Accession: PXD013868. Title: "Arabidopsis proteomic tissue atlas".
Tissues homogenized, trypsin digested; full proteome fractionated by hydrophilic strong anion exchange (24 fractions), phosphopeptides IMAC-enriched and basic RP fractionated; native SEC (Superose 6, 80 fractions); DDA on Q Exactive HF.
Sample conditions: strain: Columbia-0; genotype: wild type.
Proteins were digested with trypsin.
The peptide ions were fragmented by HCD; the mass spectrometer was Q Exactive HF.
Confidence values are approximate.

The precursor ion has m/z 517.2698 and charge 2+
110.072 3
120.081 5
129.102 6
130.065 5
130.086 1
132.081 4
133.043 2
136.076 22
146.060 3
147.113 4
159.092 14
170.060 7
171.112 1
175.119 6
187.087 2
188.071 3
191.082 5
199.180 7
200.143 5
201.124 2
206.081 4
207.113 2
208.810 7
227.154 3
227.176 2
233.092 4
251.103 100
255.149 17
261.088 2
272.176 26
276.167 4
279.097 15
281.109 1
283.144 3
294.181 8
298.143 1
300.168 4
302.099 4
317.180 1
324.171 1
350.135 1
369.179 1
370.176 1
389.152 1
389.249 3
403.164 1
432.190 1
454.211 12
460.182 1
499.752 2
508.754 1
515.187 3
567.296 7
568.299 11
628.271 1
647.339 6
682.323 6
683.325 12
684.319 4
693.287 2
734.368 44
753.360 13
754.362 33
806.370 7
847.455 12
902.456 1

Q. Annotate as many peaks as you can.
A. 175.119 [y1] | 276.167 [y2] | 389.249 [y3] | 647.339 [y5] | 324.171 [y5++] | 734.368 [y6] | 847.455 [y7] | 300.168 [b2] | 272.176 [a2] | 508.754 [p-NH3++] | 159.092 [W immonium]

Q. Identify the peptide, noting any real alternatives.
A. WLSEELTR
Match confidence: very strong, 99%

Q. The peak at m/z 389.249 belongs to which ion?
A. The peak at m/z 389.249 is the ion y3, which here means the last 3 residues (LTR), charge 1+.